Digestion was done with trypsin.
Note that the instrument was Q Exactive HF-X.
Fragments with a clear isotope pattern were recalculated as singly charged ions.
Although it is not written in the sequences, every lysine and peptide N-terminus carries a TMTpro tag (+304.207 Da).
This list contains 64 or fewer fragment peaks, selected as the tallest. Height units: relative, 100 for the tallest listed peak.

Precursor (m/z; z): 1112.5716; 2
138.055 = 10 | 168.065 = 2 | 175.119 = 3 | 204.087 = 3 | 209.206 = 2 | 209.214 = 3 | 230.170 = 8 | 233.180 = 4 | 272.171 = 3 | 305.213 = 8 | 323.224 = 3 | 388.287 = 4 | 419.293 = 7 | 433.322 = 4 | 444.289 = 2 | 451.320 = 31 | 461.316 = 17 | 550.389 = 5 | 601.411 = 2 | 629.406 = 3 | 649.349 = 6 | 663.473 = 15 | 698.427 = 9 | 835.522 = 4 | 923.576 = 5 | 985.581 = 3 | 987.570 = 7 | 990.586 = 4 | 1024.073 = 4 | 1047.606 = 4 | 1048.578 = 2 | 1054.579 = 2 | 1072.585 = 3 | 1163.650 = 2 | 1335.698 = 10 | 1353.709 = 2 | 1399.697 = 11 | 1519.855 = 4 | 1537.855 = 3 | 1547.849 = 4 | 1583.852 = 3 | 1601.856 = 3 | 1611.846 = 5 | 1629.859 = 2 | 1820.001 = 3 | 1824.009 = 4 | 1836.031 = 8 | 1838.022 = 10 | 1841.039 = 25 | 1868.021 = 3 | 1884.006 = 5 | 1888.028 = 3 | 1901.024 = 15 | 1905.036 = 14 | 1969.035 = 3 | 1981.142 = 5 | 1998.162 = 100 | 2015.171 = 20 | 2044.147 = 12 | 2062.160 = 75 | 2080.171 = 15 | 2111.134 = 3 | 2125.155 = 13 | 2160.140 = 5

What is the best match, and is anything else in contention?
1. RPAS(+79.97)M(+15.99)AVM(+15.99)EGDLVK (0.99)

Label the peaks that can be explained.
mz,ion
451.320,y1
550.389,y2
663.473,y3
835.522,y5
461.316,b1
629.406,b3
1047.606,y7-CH4SO
698.427,b4-H3PO4
433.322,a1
601.411,a3
305.213,intact tag

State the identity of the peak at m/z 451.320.
m/z 451.320 is identified as y1, representing the last residue (K), charge 1+.